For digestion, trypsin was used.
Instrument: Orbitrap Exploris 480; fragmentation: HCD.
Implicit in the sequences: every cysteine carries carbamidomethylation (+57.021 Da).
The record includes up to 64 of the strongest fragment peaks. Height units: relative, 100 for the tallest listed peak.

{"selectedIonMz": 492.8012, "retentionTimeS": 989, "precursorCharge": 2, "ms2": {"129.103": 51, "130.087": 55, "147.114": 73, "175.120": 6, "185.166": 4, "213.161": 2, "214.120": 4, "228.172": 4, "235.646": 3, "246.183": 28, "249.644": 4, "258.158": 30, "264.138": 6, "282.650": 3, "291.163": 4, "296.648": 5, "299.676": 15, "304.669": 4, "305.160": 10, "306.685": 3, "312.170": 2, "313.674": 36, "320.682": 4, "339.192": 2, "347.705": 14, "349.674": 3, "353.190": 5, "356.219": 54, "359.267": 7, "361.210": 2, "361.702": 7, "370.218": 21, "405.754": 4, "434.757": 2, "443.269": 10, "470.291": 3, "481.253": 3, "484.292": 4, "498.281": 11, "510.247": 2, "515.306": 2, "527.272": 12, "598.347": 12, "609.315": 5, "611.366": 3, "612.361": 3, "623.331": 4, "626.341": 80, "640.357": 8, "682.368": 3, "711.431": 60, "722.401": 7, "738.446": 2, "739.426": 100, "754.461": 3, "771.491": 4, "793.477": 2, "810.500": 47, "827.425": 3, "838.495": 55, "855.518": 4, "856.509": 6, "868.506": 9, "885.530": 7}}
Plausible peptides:
#1 VNRQQLVK, 0.99
Mods: none; Error: +0.2 ppm; Matched intensity: 78%; Precursor neutral mass: 983.588 Da
Peak assignments:
129.103 y1-H2O
130.087 y1-NH3
147.114 y1
185.166 int LV-CO
213.161 int LV
214.120 b2
228.172 y2-H2O
246.183 y2
249.644 b4^2+
304.669 b5-H2O^2+
305.160 b5-NH3^2+
313.674 b5^2+
359.267 y3
361.210 b6-H2O^2+
361.702 b6-NH3^2+
370.218 b3
434.757 y7-NH3^2+
443.269 y7^2+
481.253 b4-NH3
484.292 precursor-NH3^2+
498.281 b4
527.272 int NRQQ
598.347 a5
609.315 b5-NH3
626.341 b5
711.431 a6
722.401 b6-NH3
739.426 b6
754.461 y6-NH3
771.491 y6
810.500 a7
838.495 b7
868.506 y7-NH3
885.530 y7